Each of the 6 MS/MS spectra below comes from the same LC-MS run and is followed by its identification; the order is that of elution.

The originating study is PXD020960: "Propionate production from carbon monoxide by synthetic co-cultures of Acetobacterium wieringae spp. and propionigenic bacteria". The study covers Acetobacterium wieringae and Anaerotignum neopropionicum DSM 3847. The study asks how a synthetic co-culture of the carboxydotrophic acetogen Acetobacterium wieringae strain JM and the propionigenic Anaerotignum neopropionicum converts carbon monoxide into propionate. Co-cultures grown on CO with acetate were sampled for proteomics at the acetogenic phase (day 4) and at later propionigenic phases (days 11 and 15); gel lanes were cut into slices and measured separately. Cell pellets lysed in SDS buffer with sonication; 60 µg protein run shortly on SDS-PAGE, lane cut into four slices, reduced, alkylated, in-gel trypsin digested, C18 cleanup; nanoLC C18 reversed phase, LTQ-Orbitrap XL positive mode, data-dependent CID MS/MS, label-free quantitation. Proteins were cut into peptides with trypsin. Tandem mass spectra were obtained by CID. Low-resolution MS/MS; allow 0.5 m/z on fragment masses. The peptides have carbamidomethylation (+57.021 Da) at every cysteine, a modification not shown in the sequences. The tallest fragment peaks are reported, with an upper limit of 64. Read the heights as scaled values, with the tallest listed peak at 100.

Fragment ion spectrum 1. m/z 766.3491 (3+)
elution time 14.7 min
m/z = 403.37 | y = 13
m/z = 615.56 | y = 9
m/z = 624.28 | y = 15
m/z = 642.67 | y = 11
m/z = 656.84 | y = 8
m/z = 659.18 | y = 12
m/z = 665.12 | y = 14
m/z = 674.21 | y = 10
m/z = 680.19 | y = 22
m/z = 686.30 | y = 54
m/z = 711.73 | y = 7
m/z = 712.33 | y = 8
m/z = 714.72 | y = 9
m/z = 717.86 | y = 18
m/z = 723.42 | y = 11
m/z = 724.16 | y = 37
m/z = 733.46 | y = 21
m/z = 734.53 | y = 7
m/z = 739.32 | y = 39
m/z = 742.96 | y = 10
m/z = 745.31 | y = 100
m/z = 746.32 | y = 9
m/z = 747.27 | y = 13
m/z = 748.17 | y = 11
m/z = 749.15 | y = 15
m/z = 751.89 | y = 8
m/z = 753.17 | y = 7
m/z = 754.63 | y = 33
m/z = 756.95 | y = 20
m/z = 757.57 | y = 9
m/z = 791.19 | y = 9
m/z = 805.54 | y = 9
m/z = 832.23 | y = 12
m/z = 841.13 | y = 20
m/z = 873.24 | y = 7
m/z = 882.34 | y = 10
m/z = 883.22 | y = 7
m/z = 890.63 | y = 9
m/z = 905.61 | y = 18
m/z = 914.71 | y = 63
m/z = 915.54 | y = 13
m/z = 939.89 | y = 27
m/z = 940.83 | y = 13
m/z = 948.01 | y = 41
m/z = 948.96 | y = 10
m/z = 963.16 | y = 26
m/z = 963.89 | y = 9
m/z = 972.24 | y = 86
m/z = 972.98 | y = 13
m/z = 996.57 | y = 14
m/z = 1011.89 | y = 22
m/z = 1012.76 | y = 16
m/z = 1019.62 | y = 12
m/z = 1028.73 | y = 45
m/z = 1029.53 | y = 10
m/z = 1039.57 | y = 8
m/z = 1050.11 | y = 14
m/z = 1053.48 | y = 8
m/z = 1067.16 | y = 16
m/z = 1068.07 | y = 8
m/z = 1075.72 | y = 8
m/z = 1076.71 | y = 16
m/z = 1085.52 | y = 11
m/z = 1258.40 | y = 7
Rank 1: AGIIDM(+15.99)CGTDHAPHSEADKQK (prob. 99%)
Precursor error: +1.8 ppm
Matched intensity: 39%
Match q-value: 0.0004
Fragment matches:
m/z = 403.37 | y = 13 | ann = y3 or y7^2+
m/z = 615.56 | y = 9 | ann = unknown
m/z = 624.28 | y = 15 | ann = y11^2+
m/z = 642.67 | y = 11 | ann = unknown
m/z = 656.84 | y = 8 | ann = unknown
m/z = 659.18 | y = 12 | ann = unknown
m/z = 665.12 | y = 14 | ann = unknown
m/z = 674.21 | y = 10 | ann = unknown
m/z = 680.19 | y = 22 | ann = unknown
m/z = 686.30 | y = 54 | ann = y18^3+
m/z = 711.73 | y = 7 | ann = unknown
m/z = 712.33 | y = 8 | ann = unknown
m/z = 714.72 | y = 9 | ann = unknown
m/z = 717.86 | y = 18 | ann = b20^3+ or y19-H2O^3+
m/z = 723.42 | y = 11 | ann = unknown
m/z = 724.16 | y = 37 | ann = unknown
m/z = 733.46 | y = 21 | ann = unknown
m/z = 734.53 | y = 7 | ann = unknown
m/z = 739.32 | y = 39 | ann = unknown
m/z = 742.96 | y = 10 | ann = y20^3+
m/z = 745.31 | y = 100 | ann = unknown
m/z = 746.32 | y = 9 | ann = unknown
m/z = 747.27 | y = 13 | ann = b14^2+
m/z = 748.17 | y = 11 | ann = unknown
m/z = 749.15 | y = 15 | ann = unknown
m/z = 751.89 | y = 8 | ann = y14-H2O^2+
m/z = 753.17 | y = 7 | ann = unknown
m/z = 754.63 | y = 33 | ann = unknown
m/z = 756.95 | y = 20 | ann = unknown
m/z = 757.57 | y = 9 | ann = unknown
m/z = 791.19 | y = 9 | ann = unknown
m/z = 805.54 | y = 9 | ann = y7
m/z = 832.23 | y = 12 | ann = unknown
m/z = 841.13 | y = 20 | ann = y15^2+
m/z = 873.24 | y = 7 | ann = unknown
m/z = 882.34 | y = 10 | ann = unknown
m/z = 883.22 | y = 7 | ann = unknown
m/z = 890.63 | y = 9 | ann = b17^2+
m/z = 905.61 | y = 18 | ann = unknown
m/z = 914.71 | y = 63 | ann = y16^2+
m/z = 915.54 | y = 13 | ann = unknown
m/z = 939.89 | y = 27 | ann = unknown
m/z = 940.83 | y = 13 | ann = unknown
m/z = 948.01 | y = 41 | ann = b18^2+
m/z = 948.96 | y = 10 | ann = unknown
m/z = 963.16 | y = 26 | ann = unknown
m/z = 963.89 | y = 9 | ann = unknown
m/z = 972.24 | y = 86 | ann = y17^2+
m/z = 972.98 | y = 13 | ann = unknown
m/z = 996.57 | y = 14 | ann = unknown
m/z = 1011.89 | y = 22 | ann = b19^2+
m/z = 1012.76 | y = 16 | ann = unknown
m/z = 1019.62 | y = 12 | ann = unknown
m/z = 1028.73 | y = 45 | ann = y18^2+
m/z = 1029.53 | y = 10 | ann = unknown
m/z = 1039.57 | y = 8 | ann = y9
m/z = 1050.11 | y = 14 | ann = unknown
m/z = 1053.48 | y = 8 | ann = unknown
m/z = 1067.16 | y = 16 | ann = b20-H2O^2+
m/z = 1068.07 | y = 8 | ann = unknown
m/z = 1075.72 | y = 8 | ann = unknown
m/z = 1076.71 | y = 16 | ann = unknown
m/z = 1085.52 | y = 11 | ann = unknown
m/z = 1258.40 | y = 7 | ann = b12

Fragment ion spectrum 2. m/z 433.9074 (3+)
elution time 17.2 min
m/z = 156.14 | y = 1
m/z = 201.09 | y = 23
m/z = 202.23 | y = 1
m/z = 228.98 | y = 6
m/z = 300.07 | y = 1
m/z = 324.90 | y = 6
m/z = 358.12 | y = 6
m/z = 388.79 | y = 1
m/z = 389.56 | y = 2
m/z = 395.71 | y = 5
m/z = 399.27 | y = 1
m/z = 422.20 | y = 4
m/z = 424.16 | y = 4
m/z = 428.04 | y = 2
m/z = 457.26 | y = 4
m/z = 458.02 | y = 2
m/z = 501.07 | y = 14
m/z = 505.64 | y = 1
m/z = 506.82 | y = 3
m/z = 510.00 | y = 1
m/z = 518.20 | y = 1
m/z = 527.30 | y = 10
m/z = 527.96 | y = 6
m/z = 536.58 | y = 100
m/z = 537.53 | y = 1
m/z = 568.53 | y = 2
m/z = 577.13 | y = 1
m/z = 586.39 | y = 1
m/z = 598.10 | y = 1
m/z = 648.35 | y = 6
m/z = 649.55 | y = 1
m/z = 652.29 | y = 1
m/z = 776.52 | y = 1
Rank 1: DIASHKPGVFTK (prob. 99%)
Precursor error: +1.6 ppm
Matched intensity: 74%
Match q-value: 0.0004
Fragment matches:
m/z = 156.14 | y = 1 | ann = unknown
m/z = 201.09 | y = 23 | ann = a2
m/z = 202.23 | y = 1 | ann = unknown
m/z = 228.98 | y = 6 | ann = b2
m/z = 300.07 | y = 1 | ann = unknown
m/z = 324.90 | y = 6 | ann = y6^2+
m/z = 358.12 | y = 6 | ann = y10^3+
m/z = 388.79 | y = 1 | ann = unknown
m/z = 389.56 | y = 2 | ann = unknown
m/z = 395.71 | y = 5 | ann = unknown
m/z = 399.27 | y = 1 | ann = unknown
m/z = 422.20 | y = 4 | ann = unknown
m/z = 424.16 | y = 4 | ann = unknown
m/z = 428.04 | y = 2 | ann = unknown
m/z = 457.26 | y = 4 | ann = y8^2+
m/z = 458.02 | y = 2 | ann = unknown
m/z = 501.07 | y = 14 | ann = y9^2+
m/z = 505.64 | y = 1 | ann = unknown
m/z = 506.82 | y = 3 | ann = unknown
m/z = 510.00 | y = 1 | ann = unknown
m/z = 518.20 | y = 1 | ann = unknown
m/z = 527.30 | y = 10 | ann = unknown
m/z = 527.96 | y = 6 | ann = unknown
m/z = 536.58 | y = 100 | ann = y10^2+
m/z = 537.53 | y = 1 | ann = unknown
m/z = 568.53 | y = 2 | ann = unknown
m/z = 577.13 | y = 1 | ann = unknown
m/z = 586.39 | y = 1 | ann = unknown
m/z = 598.10 | y = 1 | ann = unknown
m/z = 648.35 | y = 6 | ann = y6
m/z = 649.55 | y = 1 | ann = unknown
m/z = 652.29 | y = 1 | ann = unknown
m/z = 776.52 | y = 1 | ann = unknown

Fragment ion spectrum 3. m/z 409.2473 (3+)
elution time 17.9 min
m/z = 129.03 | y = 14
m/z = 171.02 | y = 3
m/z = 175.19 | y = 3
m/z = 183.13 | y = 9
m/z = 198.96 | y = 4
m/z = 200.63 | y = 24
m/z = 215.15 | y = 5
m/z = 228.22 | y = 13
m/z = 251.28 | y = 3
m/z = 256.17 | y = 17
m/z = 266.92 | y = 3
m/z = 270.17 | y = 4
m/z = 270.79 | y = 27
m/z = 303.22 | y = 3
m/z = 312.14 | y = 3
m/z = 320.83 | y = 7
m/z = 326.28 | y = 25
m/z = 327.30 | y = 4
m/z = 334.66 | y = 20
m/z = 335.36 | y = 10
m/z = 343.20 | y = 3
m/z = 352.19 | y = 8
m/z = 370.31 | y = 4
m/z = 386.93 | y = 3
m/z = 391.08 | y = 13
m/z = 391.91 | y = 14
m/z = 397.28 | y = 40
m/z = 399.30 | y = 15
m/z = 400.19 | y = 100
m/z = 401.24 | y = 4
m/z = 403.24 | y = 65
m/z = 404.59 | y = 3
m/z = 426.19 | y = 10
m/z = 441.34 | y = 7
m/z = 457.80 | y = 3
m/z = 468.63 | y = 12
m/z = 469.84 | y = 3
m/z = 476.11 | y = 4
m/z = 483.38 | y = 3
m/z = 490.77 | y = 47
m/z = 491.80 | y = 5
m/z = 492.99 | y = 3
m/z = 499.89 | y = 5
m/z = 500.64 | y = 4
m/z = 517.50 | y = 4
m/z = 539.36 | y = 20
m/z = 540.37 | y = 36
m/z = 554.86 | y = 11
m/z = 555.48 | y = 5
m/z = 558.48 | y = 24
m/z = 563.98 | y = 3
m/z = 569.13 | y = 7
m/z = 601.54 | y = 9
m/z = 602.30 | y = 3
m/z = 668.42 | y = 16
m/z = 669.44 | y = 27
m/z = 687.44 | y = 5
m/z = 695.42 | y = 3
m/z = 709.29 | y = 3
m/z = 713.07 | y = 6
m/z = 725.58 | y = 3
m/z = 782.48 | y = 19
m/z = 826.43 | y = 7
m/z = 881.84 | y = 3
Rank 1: VKVVIEGTPQR (prob. 99%)
Precursor error: +0.9 ppm
Matched intensity: 48%
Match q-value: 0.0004
Fragment matches:
m/z = 129.03 | y = 14 | ann = unknown
m/z = 171.02 | y = 3 | ann = unknown
m/z = 175.19 | y = 3 | ann = y1
m/z = 183.13 | y = 9 | ann = unknown
m/z = 198.96 | y = 4 | ann = unknown
m/z = 200.63 | y = 24 | ann = y3^2+
m/z = 215.15 | y = 5 | ann = unknown
m/z = 228.22 | y = 13 | ann = b2
m/z = 251.28 | y = 3 | ann = unknown
m/z = 256.17 | y = 17 | ann = unknown
m/z = 266.92 | y = 3 | ann = unknown
m/z = 270.17 | y = 4 | ann = b5^2+
m/z = 270.79 | y = 27 | ann = unknown
m/z = 303.22 | y = 3 | ann = y2
m/z = 312.14 | y = 3 | ann = unknown
m/z = 320.83 | y = 7 | ann = unknown
m/z = 326.28 | y = 25 | ann = unknown
m/z = 327.30 | y = 4 | ann = unknown
m/z = 334.66 | y = 20 | ann = b6^2+
m/z = 335.36 | y = 10 | ann = unknown
m/z = 343.20 | y = 3 | ann = unknown
m/z = 352.19 | y = 8 | ann = unknown
m/z = 370.31 | y = 4 | ann = unknown
m/z = 386.93 | y = 3 | ann = unknown
m/z = 391.08 | y = 13 | ann = unknown
m/z = 391.91 | y = 14 | ann = y7-H2O^2+
m/z = 397.28 | y = 40 | ann = unknown
m/z = 399.30 | y = 15 | ann = unknown
m/z = 400.19 | y = 100 | ann = y3
m/z = 401.24 | y = 4 | ann = y3 isotope
m/z = 403.24 | y = 65 | ann = p-H2O^3+
m/z = 404.59 | y = 3 | ann = unknown
m/z = 426.19 | y = 10 | ann = b4
m/z = 441.34 | y = 7 | ann = unknown
m/z = 457.80 | y = 3 | ann = unknown
m/z = 468.63 | y = 12 | ann = unknown
m/z = 469.84 | y = 3 | ann = unknown
m/z = 476.11 | y = 4 | ann = unknown
m/z = 483.38 | y = 3 | ann = unknown
m/z = 490.77 | y = 47 | ann = y9-H2O^2+
m/z = 491.80 | y = 5 | ann = unknown
m/z = 492.99 | y = 3 | ann = unknown
m/z = 499.89 | y = 5 | ann = y9^2+
m/z = 500.64 | y = 4 | ann = unknown
m/z = 517.50 | y = 4 | ann = unknown
m/z = 539.36 | y = 20 | ann = b5
m/z = 540.37 | y = 36 | ann = unknown
m/z = 554.86 | y = 11 | ann = y10-H2O^2+
m/z = 555.48 | y = 5 | ann = unknown
m/z = 558.48 | y = 24 | ann = unknown
m/z = 563.98 | y = 3 | ann = y10^2+
m/z = 569.13 | y = 7 | ann = unknown
m/z = 601.54 | y = 9 | ann = unknown
m/z = 602.30 | y = 3 | ann = unknown
m/z = 668.42 | y = 16 | ann = b6
m/z = 669.44 | y = 27 | ann = unknown
m/z = 687.44 | y = 5 | ann = y6
m/z = 695.42 | y = 3 | ann = unknown
m/z = 709.29 | y = 3 | ann = unknown
m/z = 713.07 | y = 6 | ann = unknown
m/z = 725.58 | y = 3 | ann = b7
m/z = 782.48 | y = 19 | ann = unknown
m/z = 826.43 | y = 7 | ann = b8
m/z = 881.84 | y = 3 | ann = unknown

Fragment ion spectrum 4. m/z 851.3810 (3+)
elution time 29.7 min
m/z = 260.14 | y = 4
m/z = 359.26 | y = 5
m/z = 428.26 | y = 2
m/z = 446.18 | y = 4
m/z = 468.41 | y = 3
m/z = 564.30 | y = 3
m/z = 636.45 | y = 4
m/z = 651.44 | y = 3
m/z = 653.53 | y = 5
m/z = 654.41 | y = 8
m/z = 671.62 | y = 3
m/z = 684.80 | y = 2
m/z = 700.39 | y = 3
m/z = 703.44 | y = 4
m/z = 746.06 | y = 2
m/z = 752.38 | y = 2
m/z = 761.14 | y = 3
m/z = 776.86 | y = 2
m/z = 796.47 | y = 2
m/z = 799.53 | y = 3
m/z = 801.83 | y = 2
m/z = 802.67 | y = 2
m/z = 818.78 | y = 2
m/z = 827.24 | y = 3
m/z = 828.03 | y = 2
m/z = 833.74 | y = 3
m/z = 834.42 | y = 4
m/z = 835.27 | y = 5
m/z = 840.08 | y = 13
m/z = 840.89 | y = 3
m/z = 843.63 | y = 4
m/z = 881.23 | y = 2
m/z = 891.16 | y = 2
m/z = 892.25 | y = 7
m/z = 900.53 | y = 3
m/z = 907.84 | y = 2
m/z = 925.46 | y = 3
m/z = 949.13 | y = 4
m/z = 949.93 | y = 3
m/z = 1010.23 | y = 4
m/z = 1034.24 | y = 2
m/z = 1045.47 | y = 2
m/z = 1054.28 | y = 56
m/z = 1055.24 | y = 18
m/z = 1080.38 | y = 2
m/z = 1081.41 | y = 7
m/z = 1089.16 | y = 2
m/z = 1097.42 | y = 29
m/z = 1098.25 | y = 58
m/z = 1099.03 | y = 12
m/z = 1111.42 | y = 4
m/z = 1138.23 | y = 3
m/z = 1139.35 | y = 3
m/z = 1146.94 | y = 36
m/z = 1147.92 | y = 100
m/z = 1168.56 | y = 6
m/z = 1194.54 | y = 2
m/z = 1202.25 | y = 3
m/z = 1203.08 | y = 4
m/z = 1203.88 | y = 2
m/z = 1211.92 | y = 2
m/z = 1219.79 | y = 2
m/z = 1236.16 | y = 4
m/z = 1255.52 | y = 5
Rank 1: MQVSPLDCMGCGSCAVVCPAPKK (prob. 90%)
Precursor error: +1.1 ppm
Matched intensity: 29%
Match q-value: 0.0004
Fragment matches:
m/z = 260.14 | y = 4 | ann = b2
m/z = 359.26 | y = 5 | ann = b3
m/z = 428.26 | y = 2 | ann = b4-H2O
m/z = 446.18 | y = 4 | ann = b4
m/z = 468.41 | y = 3 | ann = unknown
m/z = 564.30 | y = 3 | ann = unknown
m/z = 636.45 | y = 4 | ann = unknown
m/z = 651.44 | y = 3 | ann = unknown
m/z = 653.53 | y = 5 | ann = unknown
m/z = 654.41 | y = 8 | ann = unknown
m/z = 671.62 | y = 3 | ann = unknown
m/z = 684.80 | y = 2 | ann = unknown
m/z = 700.39 | y = 3 | ann = y6
m/z = 703.44 | y = 4 | ann = unknown
m/z = 746.06 | y = 2 | ann = y14^2+
m/z = 752.38 | y = 2 | ann = unknown
m/z = 761.14 | y = 3 | ann = unknown
m/z = 776.86 | y = 2 | ann = unknown
m/z = 796.47 | y = 2 | ann = unknown
m/z = 799.53 | y = 3 | ann = y7
m/z = 801.83 | y = 2 | ann = unknown
m/z = 802.67 | y = 2 | ann = unknown
m/z = 818.78 | y = 2 | ann = unknown
m/z = 827.24 | y = 3 | ann = unknown
m/z = 828.03 | y = 2 | ann = unknown
m/z = 833.74 | y = 3 | ann = unknown
m/z = 834.42 | y = 4 | ann = unknown
m/z = 835.27 | y = 5 | ann = unknown
m/z = 840.08 | y = 13 | ann = unknown
m/z = 840.89 | y = 3 | ann = unknown
m/z = 843.63 | y = 4 | ann = unknown
m/z = 881.23 | y = 2 | ann = unknown
m/z = 891.16 | y = 2 | ann = unknown
m/z = 892.25 | y = 7 | ann = unknown
m/z = 900.53 | y = 3 | ann = unknown
m/z = 907.84 | y = 2 | ann = unknown
m/z = 925.46 | y = 3 | ann = unknown
m/z = 949.13 | y = 4 | ann = y17^2+
m/z = 949.93 | y = 3 | ann = unknown
m/z = 1010.23 | y = 4 | ann = unknown
m/z = 1034.24 | y = 2 | ann = unknown
m/z = 1045.47 | y = 2 | ann = unknown
m/z = 1054.28 | y = 56 | ann = y19^2+
m/z = 1055.24 | y = 18 | ann = unknown
m/z = 1080.38 | y = 2 | ann = unknown
m/z = 1081.41 | y = 7 | ann = unknown
m/z = 1089.16 | y = 2 | ann = unknown
m/z = 1097.42 | y = 29 | ann = y20^2+
m/z = 1098.25 | y = 58 | ann = unknown
m/z = 1099.03 | y = 12 | ann = unknown
m/z = 1111.42 | y = 4 | ann = unknown
m/z = 1138.23 | y = 3 | ann = unknown
m/z = 1139.35 | y = 3 | ann = unknown
m/z = 1146.94 | y = 36 | ann = y21^2+
m/z = 1147.92 | y = 100 | ann = unknown
m/z = 1168.56 | y = 6 | ann = unknown
m/z = 1194.54 | y = 2 | ann = unknown
m/z = 1202.25 | y = 3 | ann = unknown
m/z = 1203.08 | y = 4 | ann = unknown
m/z = 1203.88 | y = 2 | ann = unknown
m/z = 1211.92 | y = 2 | ann = unknown
m/z = 1219.79 | y = 2 | ann = unknown
m/z = 1236.16 | y = 4 | ann = unknown
m/z = 1255.52 | y = 5 | ann = unknown

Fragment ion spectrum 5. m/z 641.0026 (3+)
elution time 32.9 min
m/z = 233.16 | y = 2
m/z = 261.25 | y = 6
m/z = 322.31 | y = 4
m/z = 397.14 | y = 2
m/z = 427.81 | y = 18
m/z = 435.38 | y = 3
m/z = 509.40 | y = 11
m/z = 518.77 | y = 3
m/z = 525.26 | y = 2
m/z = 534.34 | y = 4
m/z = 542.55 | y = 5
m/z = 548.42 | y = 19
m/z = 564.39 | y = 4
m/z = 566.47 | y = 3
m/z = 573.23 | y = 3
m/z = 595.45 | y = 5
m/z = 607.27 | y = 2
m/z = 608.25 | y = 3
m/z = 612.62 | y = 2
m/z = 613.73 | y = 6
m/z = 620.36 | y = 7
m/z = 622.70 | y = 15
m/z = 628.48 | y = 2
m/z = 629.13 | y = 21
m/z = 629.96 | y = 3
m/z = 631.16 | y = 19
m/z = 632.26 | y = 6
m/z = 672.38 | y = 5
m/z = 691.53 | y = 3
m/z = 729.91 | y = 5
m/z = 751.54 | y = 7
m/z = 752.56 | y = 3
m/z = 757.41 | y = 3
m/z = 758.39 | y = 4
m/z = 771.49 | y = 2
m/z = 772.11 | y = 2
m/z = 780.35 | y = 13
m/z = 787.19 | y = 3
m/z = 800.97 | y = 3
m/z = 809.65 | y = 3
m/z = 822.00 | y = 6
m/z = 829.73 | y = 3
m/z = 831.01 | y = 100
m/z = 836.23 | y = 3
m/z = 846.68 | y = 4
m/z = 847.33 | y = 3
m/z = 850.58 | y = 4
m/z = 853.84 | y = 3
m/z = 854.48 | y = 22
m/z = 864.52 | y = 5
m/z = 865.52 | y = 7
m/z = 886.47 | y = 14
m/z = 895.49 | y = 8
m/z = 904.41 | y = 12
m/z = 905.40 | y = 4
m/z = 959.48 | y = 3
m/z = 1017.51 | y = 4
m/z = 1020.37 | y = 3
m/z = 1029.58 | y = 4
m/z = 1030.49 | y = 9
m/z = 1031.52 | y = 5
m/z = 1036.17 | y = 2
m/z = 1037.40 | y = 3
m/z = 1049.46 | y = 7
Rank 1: IFTTDVVQYPGM(+15.99)IHVGK (prob. 99%)
Precursor error: +2.3 ppm
Matched intensity: 54%
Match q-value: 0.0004
Fragment matches:
m/z = 233.16 | y = 2 | ann = a2
m/z = 261.25 | y = 6 | ann = b2
m/z = 322.31 | y = 4 | ann = unknown
m/z = 397.14 | y = 2 | ann = unknown
m/z = 427.81 | y = 18 | ann = y8^2+
m/z = 435.38 | y = 3 | ann = unknown
m/z = 509.40 | y = 11 | ann = y9^2+
m/z = 518.77 | y = 3 | ann = unknown
m/z = 525.26 | y = 2 | ann = unknown
m/z = 534.34 | y = 4 | ann = unknown
m/z = 542.55 | y = 5 | ann = unknown
m/z = 548.42 | y = 19 | ann = y15-H2O^3+
m/z = 564.39 | y = 4 | ann = unknown
m/z = 566.47 | y = 3 | ann = unknown
m/z = 573.23 | y = 3 | ann = unknown
m/z = 595.45 | y = 5 | ann = unknown
m/z = 607.27 | y = 2 | ann = unknown
m/z = 608.25 | y = 3 | ann = unknown
m/z = 612.62 | y = 2 | ann = unknown
m/z = 613.73 | y = 6 | ann = unknown
m/z = 620.36 | y = 7 | ann = unknown
m/z = 622.70 | y = 15 | ann = y11^2+
m/z = 628.48 | y = 2 | ann = unknown
m/z = 629.13 | y = 21 | ann = unknown
m/z = 629.96 | y = 3 | ann = unknown
m/z = 631.16 | y = 19 | ann = unknown
m/z = 632.26 | y = 6 | ann = unknown
m/z = 672.38 | y = 5 | ann = y12^2+
m/z = 691.53 | y = 3 | ann = unknown
m/z = 729.91 | y = 5 | ann = y13^2+
m/z = 751.54 | y = 7 | ann = unknown
m/z = 752.56 | y = 3 | ann = unknown
m/z = 757.41 | y = 3 | ann = y7
m/z = 758.39 | y = 4 | ann = b7-H2O
m/z = 771.49 | y = 2 | ann = unknown
m/z = 772.11 | y = 2 | ann = unknown
m/z = 780.35 | y = 13 | ann = y14^2+
m/z = 787.19 | y = 3 | ann = unknown
m/z = 800.97 | y = 3 | ann = unknown
m/z = 809.65 | y = 3 | ann = unknown
m/z = 822.00 | y = 6 | ann = unknown
m/z = 829.73 | y = 3 | ann = unknown
m/z = 831.01 | y = 100 | ann = y15^2+
m/z = 836.23 | y = 3 | ann = unknown
m/z = 846.68 | y = 4 | ann = unknown
m/z = 847.33 | y = 3 | ann = unknown
m/z = 850.58 | y = 4 | ann = unknown
m/z = 853.84 | y = 3 | ann = unknown
m/z = 854.48 | y = 22 | ann = y8
m/z = 864.52 | y = 5 | ann = unknown
m/z = 865.52 | y = 7 | ann = unknown
m/z = 886.47 | y = 14 | ann = b8-H2O
m/z = 895.49 | y = 8 | ann = y16-H2O^2+
m/z = 904.41 | y = 12 | ann = b8 or y16^2+
m/z = 905.40 | y = 4 | ann = unknown
m/z = 959.48 | y = 3 | ann = unknown
m/z = 1017.51 | y = 4 | ann = y9
m/z = 1020.37 | y = 3 | ann = unknown
m/z = 1029.58 | y = 4 | ann = unknown
m/z = 1030.49 | y = 9 | ann = unknown
m/z = 1031.52 | y = 5 | ann = unknown
m/z = 1036.17 | y = 2 | ann = unknown
m/z = 1037.40 | y = 3 | ann = unknown
m/z = 1049.46 | y = 7 | ann = unknown

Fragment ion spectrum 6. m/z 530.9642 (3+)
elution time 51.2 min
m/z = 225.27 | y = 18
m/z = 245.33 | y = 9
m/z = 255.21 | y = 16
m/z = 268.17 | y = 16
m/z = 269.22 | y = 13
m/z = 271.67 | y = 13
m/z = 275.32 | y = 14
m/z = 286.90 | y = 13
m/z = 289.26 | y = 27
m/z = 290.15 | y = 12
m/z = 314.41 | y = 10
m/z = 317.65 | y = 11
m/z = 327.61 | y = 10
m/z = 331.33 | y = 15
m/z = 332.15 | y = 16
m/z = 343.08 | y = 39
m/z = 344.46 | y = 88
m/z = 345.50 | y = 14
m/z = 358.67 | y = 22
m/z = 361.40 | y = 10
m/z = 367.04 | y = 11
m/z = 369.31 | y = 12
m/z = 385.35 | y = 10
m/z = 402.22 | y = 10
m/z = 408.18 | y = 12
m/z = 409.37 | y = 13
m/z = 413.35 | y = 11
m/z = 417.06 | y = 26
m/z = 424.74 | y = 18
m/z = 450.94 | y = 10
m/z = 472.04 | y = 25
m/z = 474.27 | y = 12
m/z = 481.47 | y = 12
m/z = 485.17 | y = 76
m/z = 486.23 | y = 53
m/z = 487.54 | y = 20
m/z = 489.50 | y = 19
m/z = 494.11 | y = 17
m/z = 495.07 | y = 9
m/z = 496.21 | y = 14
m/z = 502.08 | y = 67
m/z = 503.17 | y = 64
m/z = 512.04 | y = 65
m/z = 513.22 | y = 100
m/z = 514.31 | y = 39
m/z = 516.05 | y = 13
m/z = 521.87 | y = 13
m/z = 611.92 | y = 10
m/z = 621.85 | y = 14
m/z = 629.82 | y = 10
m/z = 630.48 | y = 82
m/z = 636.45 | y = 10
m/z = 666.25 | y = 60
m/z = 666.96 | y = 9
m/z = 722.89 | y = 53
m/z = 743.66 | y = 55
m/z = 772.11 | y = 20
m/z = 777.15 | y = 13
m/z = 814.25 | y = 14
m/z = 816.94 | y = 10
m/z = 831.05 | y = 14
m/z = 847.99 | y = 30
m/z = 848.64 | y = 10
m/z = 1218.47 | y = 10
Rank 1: FTASIGAEAIQELLK (prob. 99%)
Precursor error: +2.7 ppm
Matched intensity: 26%
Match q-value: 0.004
Fragment matches:
m/z = 225.27 | y = 18 | ann = unknown
m/z = 245.33 | y = 9 | ann = unknown
m/z = 255.21 | y = 16 | ann = unknown
m/z = 268.17 | y = 16 | ann = unknown
m/z = 269.22 | y = 13 | ann = unknown
m/z = 271.67 | y = 13 | ann = unknown
m/z = 275.32 | y = 14 | ann = unknown
m/z = 286.90 | y = 13 | ann = unknown
m/z = 289.26 | y = 27 | ann = unknown
m/z = 290.15 | y = 12 | ann = unknown
m/z = 314.41 | y = 10 | ann = unknown
m/z = 317.65 | y = 11 | ann = unknown
m/z = 327.61 | y = 10 | ann = unknown
m/z = 331.33 | y = 15 | ann = unknown
m/z = 332.15 | y = 16 | ann = unknown
m/z = 343.08 | y = 39 | ann = unknown
m/z = 344.46 | y = 88 | ann = unknown
m/z = 345.50 | y = 14 | ann = unknown
m/z = 358.67 | y = 22 | ann = unknown
m/z = 361.40 | y = 10 | ann = unknown
m/z = 367.04 | y = 11 | ann = unknown
m/z = 369.31 | y = 12 | ann = unknown
m/z = 385.35 | y = 10 | ann = unknown
m/z = 402.22 | y = 10 | ann = unknown
m/z = 408.18 | y = 12 | ann = y7^2+
m/z = 409.37 | y = 13 | ann = unknown
m/z = 413.35 | y = 11 | ann = unknown
m/z = 417.06 | y = 26 | ann = unknown
m/z = 424.74 | y = 18 | ann = b9^2+
m/z = 450.94 | y = 10 | ann = unknown
m/z = 472.04 | y = 25 | ann = unknown
m/z = 474.27 | y = 12 | ann = unknown
m/z = 481.47 | y = 12 | ann = b10^2+
m/z = 485.17 | y = 76 | ann = unknown
m/z = 486.23 | y = 53 | ann = unknown
m/z = 487.54 | y = 20 | ann = unknown
m/z = 489.50 | y = 19 | ann = unknown
m/z = 494.11 | y = 17 | ann = unknown
m/z = 495.07 | y = 9 | ann = unknown
m/z = 496.21 | y = 14 | ann = unknown
m/z = 502.08 | y = 67 | ann = y4
m/z = 503.17 | y = 64 | ann = unknown
m/z = 512.04 | y = 65 | ann = unknown
m/z = 513.22 | y = 100 | ann = unknown
m/z = 514.31 | y = 39 | ann = unknown
m/z = 516.05 | y = 13 | ann = unknown
m/z = 521.87 | y = 13 | ann = unknown
m/z = 611.92 | y = 10 | ann = unknown
m/z = 621.85 | y = 14 | ann = unknown
m/z = 629.82 | y = 10 | ann = unknown
m/z = 630.48 | y = 82 | ann = y5
m/z = 636.45 | y = 10 | ann = y12^2+
m/z = 666.25 | y = 60 | ann = b13^2+
m/z = 666.96 | y = 9 | ann = unknown
m/z = 722.89 | y = 53 | ann = b14^2+ or y14^2+
m/z = 743.66 | y = 55 | ann = y6
m/z = 772.11 | y = 20 | ann = unknown
m/z = 777.15 | y = 13 | ann = b8
m/z = 814.25 | y = 14 | ann = y7
m/z = 816.94 | y = 10 | ann = unknown
m/z = 831.05 | y = 14 | ann = unknown
m/z = 847.99 | y = 30 | ann = unknown
m/z = 848.64 | y = 10 | ann = unknown
m/z = 1218.47 | y = 10 | ann = b12